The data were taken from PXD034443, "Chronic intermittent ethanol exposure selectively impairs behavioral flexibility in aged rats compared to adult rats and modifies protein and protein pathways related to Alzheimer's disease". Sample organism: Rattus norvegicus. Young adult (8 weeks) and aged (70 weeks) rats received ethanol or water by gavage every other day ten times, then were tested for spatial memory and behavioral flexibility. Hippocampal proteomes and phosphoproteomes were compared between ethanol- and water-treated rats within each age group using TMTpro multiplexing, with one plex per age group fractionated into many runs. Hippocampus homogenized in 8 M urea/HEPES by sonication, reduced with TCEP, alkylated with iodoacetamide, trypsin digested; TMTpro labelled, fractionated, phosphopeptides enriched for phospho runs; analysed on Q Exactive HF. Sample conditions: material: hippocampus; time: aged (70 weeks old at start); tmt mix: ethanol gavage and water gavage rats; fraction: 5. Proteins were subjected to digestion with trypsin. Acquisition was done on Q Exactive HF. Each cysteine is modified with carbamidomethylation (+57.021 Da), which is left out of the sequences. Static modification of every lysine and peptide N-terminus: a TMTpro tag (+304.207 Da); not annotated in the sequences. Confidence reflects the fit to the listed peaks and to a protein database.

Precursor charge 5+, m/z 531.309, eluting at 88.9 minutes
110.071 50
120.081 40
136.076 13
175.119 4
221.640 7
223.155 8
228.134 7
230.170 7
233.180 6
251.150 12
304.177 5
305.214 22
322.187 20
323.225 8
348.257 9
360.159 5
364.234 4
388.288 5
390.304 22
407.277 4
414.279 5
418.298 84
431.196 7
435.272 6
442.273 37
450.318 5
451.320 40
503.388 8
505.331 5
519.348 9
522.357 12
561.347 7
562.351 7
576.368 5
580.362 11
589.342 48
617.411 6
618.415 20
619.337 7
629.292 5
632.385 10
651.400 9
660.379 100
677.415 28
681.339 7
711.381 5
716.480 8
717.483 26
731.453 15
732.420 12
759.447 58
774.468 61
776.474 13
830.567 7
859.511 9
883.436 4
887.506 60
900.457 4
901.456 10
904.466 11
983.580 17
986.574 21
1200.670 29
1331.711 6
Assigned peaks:
451.32 y1
580.36 y2
677.42 y3
774.47 y4
442.27 b1
221.64 b1^2
589.34 b2
660.38 b3
759.45 b4
887.51 b5
986.57 b6
1200.67 b8
1331.71 b9
562.35 y2-18
435.27 y5-18^2
414.28 a1
561.35 a2
632.39 a3
731.45 a4
859.51 a5
223.16 int. LH-28
228.13 int. VQ
251.15 int. LH
322.19 int. ALH
360.16 int. DML
364.23 int. LHL
431.20 int. DMLA
110.07 imm. H
120.08 imm. F
305.21 tag ion
Call: HFAVQVVDMLALHLPPEK 99%
PTMs: only the fixed ones
Formula: C111[13C]14H200N26[15N]4O30S
Monoisotopic mass: 2651.5118 Da
Matched intensity: 66%
Neutral mass: 2651.509 Da
Order taken from the database: V7-D8, L10-L14